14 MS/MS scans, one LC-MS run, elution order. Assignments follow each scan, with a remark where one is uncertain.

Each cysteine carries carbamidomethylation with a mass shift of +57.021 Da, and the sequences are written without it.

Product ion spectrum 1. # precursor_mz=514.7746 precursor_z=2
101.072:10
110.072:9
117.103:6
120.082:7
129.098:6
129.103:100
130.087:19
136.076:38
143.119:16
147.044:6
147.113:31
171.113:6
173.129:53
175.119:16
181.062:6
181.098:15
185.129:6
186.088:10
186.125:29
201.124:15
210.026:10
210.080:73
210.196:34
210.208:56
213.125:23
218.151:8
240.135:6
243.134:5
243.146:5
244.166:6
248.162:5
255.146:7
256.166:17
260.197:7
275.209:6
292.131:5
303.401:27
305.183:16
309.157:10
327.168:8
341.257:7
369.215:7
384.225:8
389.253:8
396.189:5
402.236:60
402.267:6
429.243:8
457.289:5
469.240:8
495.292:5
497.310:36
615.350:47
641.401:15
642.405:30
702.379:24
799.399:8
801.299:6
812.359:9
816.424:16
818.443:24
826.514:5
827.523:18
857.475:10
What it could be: {"[Formyl]-LANSPENKK": "85%", "another sequence or form": "15%"}
Molecular formula: C43H73N13O16 | Protein match: Reduction of Rh1, isoform A (roh, Q0E8X7) | Protein positions: 60-68
Identified fragments: y1-H2O at 129.103 | y5 at 615.350 | y1 at 147.113 | y6 at 702.379 | b2 at 213.125 | y1-NH3 at 130.087 | y7 at 816.424 | b3-H2O at 309.157 | y7-NH3 at 799.399 | b3 at 327.168 | y3 at 389.253 | a2 at 185.129 | y2 at 275.209 | b4-H2O at 396.189

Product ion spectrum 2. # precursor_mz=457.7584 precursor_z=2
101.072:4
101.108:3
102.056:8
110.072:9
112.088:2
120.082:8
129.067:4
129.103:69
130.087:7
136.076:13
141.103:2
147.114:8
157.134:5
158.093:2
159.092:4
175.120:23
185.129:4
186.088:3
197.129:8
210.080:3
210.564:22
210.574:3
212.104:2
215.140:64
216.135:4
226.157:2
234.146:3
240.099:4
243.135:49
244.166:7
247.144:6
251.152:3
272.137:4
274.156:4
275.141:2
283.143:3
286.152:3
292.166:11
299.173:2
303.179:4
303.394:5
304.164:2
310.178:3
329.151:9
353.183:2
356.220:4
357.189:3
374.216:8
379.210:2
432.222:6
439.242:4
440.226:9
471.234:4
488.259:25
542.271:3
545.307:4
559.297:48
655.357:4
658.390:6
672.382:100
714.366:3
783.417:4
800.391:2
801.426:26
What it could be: {"LELANAQR": "99%"}
Molecular formula: C38H67N13O13 | Termini: one end was not made by the enzyme
Identified fragments: y6 at 672.382 | a2 at 215.140 | b2 at 243.135 | y5 at 559.297 | y7 at 801.426 | y4 at 488.259 | y1 at 175.120 | y3 at 374.216 | E immonium at 102.056 | internal LA-CO at 157.134 | y7-H2O at 783.417 | y2 at 303.179 | internal LA at 185.129 | y6-NH3 at 655.357 | b3 at 356.220 | y4-NH3 at 471.234 | Q immonium at 101.072 | y2-NH3 at 286.152 | y3-NH3 at 357.189 | y5-NH3 at 542.271 | internal AN at 186.088 | R-NH3 immonium at 112.088 | y1-NH3 at 158.093 | internal LAN at 299.173

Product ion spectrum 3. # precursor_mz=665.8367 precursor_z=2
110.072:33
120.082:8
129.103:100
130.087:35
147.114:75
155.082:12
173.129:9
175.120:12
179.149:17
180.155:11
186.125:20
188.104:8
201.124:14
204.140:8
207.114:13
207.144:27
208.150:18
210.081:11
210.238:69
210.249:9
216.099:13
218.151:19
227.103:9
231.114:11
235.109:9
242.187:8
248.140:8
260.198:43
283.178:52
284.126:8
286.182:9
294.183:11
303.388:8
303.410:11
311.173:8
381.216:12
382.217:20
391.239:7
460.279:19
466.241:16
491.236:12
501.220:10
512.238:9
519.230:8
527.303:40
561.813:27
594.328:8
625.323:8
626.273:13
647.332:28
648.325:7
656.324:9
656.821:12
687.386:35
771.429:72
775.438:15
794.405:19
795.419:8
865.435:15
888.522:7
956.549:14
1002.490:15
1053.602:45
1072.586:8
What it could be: {"NTLHCW[Oxidation]ATIAK": "70%", "another sequence or form": "30%"}
Identified fragments: y1-H2O at 129.103 | y1 at 147.114 | y6-H2O at 687.386 | y1-NH3 at 130.087 | H immonium at 110.072 | y2 at 218.151 | b4 at 466.241 | y7 at 865.435 | y8 at 1002.490 | y2-NH3 at 201.124 | b5 at 626.273 | b2 at 216.099 | b3-H2O at 311.173 | a2 at 188.104

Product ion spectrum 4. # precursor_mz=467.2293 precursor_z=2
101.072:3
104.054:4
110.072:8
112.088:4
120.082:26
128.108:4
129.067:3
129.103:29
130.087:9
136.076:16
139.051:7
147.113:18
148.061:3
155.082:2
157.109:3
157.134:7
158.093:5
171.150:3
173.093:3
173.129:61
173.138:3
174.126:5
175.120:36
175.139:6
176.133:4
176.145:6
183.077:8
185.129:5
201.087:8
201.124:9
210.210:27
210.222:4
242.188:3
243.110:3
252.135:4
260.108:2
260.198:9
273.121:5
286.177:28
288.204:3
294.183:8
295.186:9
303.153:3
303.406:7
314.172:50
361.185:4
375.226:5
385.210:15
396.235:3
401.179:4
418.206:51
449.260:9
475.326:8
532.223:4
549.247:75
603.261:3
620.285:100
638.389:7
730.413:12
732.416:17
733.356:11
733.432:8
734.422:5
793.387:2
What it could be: {"[Formyl]-TALAMGADR": "90%"}
Molecular formula: C37H64N12O14S | Protein match: Electron transfer flavoprotein subunit beta (Etfb, Q8MR58) | Protein positions: 76-84
Identified fragments: y6 at 620.285 | y5 at 549.247 | y4 at 418.206 | b3 at 314.172 | y1 at 175.120 | a3 at 286.177 | b4 at 385.210 | b2 at 201.087 | b2-H2O at 183.077 | internal AL-CO at 157.134 | y2-NH3 at 273.121 | y1-NH3 at 158.093 | internal AL at 185.129 | y4-NH3 at 401.179 | y3 at 361.185 | M immonium at 104.054 | R-NH3 immonium at 112.088 | y5-NH3 at 532.223 | internal GA-CO at 101.072 | y6-NH3 at 603.261 | internal GA at 129.067 | y1-H2O at 157.109 | a2 at 173.093 | internal AMG at 260.108

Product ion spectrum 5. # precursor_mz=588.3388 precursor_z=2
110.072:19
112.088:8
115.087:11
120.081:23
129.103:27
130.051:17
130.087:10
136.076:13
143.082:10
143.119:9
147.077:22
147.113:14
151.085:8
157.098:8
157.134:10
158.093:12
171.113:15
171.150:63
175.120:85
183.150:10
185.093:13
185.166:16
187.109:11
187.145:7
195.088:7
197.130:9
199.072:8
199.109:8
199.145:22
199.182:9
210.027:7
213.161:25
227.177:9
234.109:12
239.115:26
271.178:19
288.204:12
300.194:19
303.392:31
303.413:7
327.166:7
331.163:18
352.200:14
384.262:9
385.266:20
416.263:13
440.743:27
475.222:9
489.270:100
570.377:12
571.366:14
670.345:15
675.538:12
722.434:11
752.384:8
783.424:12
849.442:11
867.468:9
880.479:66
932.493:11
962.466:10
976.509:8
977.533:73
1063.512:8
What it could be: {"VVPPILTETGK and a sodium ion in place of a proton (+21.982 Da), position not fixed by the fragments": "90%"}
Identified fragments: y9++ at 489.270 | y9 at 977.533 | y8 at 880.479 | a2 at 171.150 | y8++ at 440.743 | y1-H2O at 129.103 | b2 at 199.145 | y6 at 670.345 | y1 at 147.113 | y7 at 783.424 | y2-NH3 at 187.109 | y1-NH3 at 130.087

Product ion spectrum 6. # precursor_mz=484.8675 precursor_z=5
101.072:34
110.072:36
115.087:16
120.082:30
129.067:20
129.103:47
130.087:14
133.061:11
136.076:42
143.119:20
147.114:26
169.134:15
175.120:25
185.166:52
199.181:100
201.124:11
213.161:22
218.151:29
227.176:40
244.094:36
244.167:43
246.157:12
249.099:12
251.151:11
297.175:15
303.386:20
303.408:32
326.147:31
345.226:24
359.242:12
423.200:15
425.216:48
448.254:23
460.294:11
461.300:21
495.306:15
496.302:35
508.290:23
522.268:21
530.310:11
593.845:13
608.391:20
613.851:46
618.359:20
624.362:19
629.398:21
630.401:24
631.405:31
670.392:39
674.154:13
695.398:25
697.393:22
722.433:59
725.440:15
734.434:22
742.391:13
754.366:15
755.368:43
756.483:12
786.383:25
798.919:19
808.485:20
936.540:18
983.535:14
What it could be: {"STHVPVGADQIQHIQLAQHLAR at M+1": "99%"}
Molecular formula: C105H171N35O31 | Protein match: Tryptophan--tRNA ligase, mitochondrial (TrpRS-m, Q9VVL8) | Protein positions: 217-238
Identified fragments: b4 at 425.216 | H immonium at 110.072 | internal GAD at 244.094 | y4 at 496.302 | Q immonium at 101.072 | b3 at 326.147 | y6 at 695.398 | y1 at 175.120 | b5 at 522.268 | y7 at 808.485 | y5 at 624.362 | y8 at 936.540 | b14++ at 742.391 | y10++ at 593.845 | y2 at 246.157 | y3 at 359.242

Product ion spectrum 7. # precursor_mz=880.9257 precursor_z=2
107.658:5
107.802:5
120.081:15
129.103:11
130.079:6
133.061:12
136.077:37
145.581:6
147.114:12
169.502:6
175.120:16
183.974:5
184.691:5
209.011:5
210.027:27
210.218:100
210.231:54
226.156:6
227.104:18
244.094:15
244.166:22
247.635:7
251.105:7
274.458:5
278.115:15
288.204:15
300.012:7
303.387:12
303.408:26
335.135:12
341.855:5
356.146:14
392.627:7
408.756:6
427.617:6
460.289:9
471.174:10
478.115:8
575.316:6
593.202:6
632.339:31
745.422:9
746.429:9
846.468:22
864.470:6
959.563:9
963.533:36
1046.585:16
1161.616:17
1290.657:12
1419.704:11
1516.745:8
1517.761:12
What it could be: {"DQPEEDSLTIGDVSVR at M+1": "99%"}
Molecular formula: C72H118N20O31 | Protein match: von Willebrand factor A domain-containing protein 8 (c12.2, M9PHH0) | Protein positions: 35-50
Identified fragments: y6 at 632.339 | y8 at 846.468 | y11 at 1161.616 | y1 at 175.120 | y10 at 1046.585 | b2 at 244.094 | internal PEE at 356.146 | y12 at 1290.657 | y14 iso1 at 1517.761 | y13 at 1419.704 | internal PEED at 471.174 | y9 at 959.563 | y7 iso1 at 746.429 | y7 at 745.422 | y4 at 460.289 | y14 at 1516.745 | y5 at 575.316

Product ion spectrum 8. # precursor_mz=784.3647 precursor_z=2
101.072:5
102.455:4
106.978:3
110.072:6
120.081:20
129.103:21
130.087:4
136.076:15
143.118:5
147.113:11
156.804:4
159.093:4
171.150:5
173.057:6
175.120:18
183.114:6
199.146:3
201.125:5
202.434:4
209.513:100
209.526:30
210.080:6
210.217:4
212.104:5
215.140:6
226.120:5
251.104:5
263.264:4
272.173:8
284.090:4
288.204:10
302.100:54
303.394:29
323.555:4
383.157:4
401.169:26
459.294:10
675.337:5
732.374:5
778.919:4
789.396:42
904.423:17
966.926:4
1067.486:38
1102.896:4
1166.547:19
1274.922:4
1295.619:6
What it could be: {"DGEVVYDGPLESMR at M+1": "99%"}
Molecular formula: C66H103N17O25S | Protein match: RE37995p (mIF2, Q8MS23) | Protein positions: 633-646
Identified fragments: b3 at 302.100 | y7 at 789.396 | y9 at 1067.486 | b4 at 401.169 | y10 at 1166.547 | y1 at 175.120 | y8 at 904.423 | Y immonium at 136.076 | b2 at 173.057 | y6 at 732.374 | internal VV-CO at 171.150 | b4-H2O at 383.157 | b3-H2O at 284.090 | internal VV at 199.146

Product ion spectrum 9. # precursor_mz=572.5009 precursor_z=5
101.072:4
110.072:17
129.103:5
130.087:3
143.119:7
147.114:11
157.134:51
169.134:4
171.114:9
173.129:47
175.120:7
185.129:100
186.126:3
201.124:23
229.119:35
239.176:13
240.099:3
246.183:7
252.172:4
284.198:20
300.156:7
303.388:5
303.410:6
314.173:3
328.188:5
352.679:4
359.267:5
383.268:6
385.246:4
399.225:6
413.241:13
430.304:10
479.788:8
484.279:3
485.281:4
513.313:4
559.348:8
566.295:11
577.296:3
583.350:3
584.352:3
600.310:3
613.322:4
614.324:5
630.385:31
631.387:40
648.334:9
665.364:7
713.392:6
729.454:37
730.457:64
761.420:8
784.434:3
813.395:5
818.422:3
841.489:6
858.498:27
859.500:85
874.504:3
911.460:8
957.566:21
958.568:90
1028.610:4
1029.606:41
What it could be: {"SIQQQSLHIPVLGHAEGVCHVYIDR at M+2": "80%", "another sequence or form": "20%"}
Identified fragments: a2 at 173.129 | b2 at 201.124 | H immonium at 110.072 | y4 at 566.295 | y5-NH3 at 648.334 | y16++ at 911.460 | b14-NH3++ at 761.420 | y5 at 665.364 | y1 at 175.120 | y14++ at 813.395 | Q immonium at 101.072

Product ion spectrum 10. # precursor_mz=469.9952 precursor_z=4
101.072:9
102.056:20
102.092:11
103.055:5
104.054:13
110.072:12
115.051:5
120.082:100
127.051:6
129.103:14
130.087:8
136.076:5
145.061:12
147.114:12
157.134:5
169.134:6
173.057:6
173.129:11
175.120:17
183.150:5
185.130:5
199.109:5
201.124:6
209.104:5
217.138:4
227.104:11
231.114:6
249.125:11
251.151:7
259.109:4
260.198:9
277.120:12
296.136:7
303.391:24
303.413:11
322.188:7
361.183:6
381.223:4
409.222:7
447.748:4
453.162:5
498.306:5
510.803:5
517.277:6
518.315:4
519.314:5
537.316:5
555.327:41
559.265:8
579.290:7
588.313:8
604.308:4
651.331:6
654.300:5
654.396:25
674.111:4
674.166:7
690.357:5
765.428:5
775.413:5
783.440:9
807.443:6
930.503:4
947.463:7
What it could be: {"N[Deamidated]GPVHAIQEFEVGTHLK": "99%"}
Molecular formula: C84H129N23O26
Identified fragments: F immonium at 120.082 | y5 at 555.327 | y6 at 654.396 | E immonium at 102.056 | y1-H2O at 129.103 | H immonium at 110.072 | a2 at 145.061 | internal EF at 277.120 | y1 at 147.114 | internal EF-CO at 249.125 | y2 at 260.198 | y7 at 783.440 | Q immonium at 101.072 | b6-H2O at 559.265 | y1-NH3 at 130.087 | internal GTH at 296.136 | internal HAI at 322.188 | internal GTHL at 409.222 | b9 at 947.463 | internal HL at 251.151 | b2 at 173.057 | internal AI-CO at 157.134 | y5-H2O at 537.316 | internal AI at 185.130 | y7-H2O at 765.428 | internal HA at 209.104 | b7 at 690.357 | y4 at 498.306 | internal PVHAI at 518.315 | y8 at 930.503 | internal EF-H2O at 259.109

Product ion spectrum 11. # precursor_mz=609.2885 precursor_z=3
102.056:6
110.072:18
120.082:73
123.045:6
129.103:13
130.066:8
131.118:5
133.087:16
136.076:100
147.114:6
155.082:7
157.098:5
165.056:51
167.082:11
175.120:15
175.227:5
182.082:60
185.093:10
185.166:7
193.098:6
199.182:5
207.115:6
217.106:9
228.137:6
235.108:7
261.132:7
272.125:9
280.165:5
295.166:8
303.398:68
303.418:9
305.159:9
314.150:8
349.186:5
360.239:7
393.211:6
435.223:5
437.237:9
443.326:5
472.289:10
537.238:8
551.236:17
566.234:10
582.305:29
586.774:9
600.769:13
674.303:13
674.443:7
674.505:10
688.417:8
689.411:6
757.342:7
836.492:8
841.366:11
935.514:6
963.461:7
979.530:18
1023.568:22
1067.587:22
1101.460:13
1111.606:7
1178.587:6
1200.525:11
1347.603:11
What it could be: {"YGEDIDRDHVFPSLY": "80%", "another sequence or form": "20%"}
Identified fragments: Y immonium at 136.076 | F immonium at 120.082 | y1 at 182.082 | H immonium at 110.072 | b9++ at 551.236 | b10++ at 600.769 | b9 at 1101.460 | b11++ at 674.303 | b10 at 1200.525 | b11 at 1347.603 | y2 at 295.166 | b13-H2O++ at 757.342 | E immonium at 102.056 | a2 at 193.098

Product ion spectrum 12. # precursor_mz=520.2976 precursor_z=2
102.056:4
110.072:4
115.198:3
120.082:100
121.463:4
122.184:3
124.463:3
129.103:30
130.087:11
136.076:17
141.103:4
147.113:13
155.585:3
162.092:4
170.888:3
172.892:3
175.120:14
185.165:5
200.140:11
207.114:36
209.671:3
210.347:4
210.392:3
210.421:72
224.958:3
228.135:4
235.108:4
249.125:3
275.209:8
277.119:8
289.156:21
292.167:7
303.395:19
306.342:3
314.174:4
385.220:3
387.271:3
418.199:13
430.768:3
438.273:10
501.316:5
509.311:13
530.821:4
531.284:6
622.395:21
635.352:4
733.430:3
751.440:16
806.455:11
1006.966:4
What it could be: {"[Formyl]-LFELAYKK": "85%", "another sequence or form": "15%"}
Molecular formula: C51H78N10O13 | Protein match: Heat shock 70 kDa protein cognate 5 (Hsc70-5, P29845) | Protein positions: 647-654
Identified fragments: F immonium at 120.082 | internal AY-CO at 207.114 | y1-H2O at 129.103 | b2 at 289.156 | y5 at 622.395 | Y immonium at 136.076 | y6 at 751.440 | y1 at 147.113 | b3 at 418.199 | y4 at 509.311 | y1-NH3 at 130.087 | y3 at 438.273 | internal FE at 277.119 | y2 at 275.209 | internal YK at 292.167 | b4 at 531.284 | internal ELA at 314.174 | E immonium at 102.056 | internal AY at 235.108 | y6-H2O at 733.430 | internal FE-CO at 249.125

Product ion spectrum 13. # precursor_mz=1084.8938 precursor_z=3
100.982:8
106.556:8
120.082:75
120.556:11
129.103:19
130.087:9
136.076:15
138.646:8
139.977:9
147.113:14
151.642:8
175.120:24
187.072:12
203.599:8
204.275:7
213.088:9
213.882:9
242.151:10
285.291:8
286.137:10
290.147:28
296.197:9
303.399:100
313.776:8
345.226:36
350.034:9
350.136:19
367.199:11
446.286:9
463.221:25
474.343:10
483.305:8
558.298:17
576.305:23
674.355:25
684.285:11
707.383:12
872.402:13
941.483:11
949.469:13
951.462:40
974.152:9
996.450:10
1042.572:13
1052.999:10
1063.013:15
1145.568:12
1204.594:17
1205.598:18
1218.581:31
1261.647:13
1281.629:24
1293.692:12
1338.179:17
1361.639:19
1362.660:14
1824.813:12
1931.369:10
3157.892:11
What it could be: {"ISFDLLSSVALTGTNHEGDQPAHLTLKDDR at M+2": "60%", "another sequence or form": "40%"}
Identified fragments: F immonium at 120.082 | y2 at 290.147 | b4 at 463.221 | y1 at 175.120 | y24++ at 1281.629 | b5 at 576.305 | internal SFD at 350.136 | y25++ at 1338.179 | b5-H2O at 558.298 | y11 at 1293.692 | y19++ at 1052.999

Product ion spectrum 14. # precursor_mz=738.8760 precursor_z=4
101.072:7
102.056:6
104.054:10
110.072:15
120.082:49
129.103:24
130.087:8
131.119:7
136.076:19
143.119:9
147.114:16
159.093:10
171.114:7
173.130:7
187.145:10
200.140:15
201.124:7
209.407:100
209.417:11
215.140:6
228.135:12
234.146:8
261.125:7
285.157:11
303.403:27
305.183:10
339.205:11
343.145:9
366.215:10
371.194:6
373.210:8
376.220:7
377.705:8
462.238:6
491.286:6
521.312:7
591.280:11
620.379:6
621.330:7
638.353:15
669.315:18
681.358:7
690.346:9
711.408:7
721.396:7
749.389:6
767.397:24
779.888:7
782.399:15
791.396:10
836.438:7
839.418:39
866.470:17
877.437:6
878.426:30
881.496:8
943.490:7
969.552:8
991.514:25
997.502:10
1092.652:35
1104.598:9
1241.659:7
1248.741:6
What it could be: {"FAAHNQLGPMNVLWMHLISTGQEAASK at M+1": "95%"}
Molecular formula: C131H203N37O37S2 | Protein match: Leucine-rich PPR motif-containing protein, mitochondrial (bsf, Q9VJ86) | Protein positions: 1240-1266
Identified fragments: F immonium at 120.082 | b8 at 839.418 | y9 at 878.426 | y10 at 991.514 | y1-H2O at 129.103 | b6 at 669.315 | y1 at 147.114 | H immonium at 110.072 | b7 at 782.399 | b11++ at 591.280 | y3 at 305.183 | y8 at 791.396 | M immonium at 104.054 | W immonium at 159.093 | y11 at 1104.598 | internal PMN at 343.145 | y7 at 690.346 | y1-NH3 at 130.087 | y2 at 234.146 | y4 at 376.220 | Q immonium at 101.072 | y12 at 1241.659 | y15++ at 836.438 | y14++ at 779.888 | y12++ at 621.330 | E immonium at 102.056

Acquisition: organism=Drosophila melanogaster. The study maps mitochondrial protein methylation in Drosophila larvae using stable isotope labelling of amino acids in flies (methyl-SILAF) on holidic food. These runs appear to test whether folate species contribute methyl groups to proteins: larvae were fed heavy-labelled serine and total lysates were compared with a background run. Cleaved with trypsin. The peptide ions were fragmented by HCD.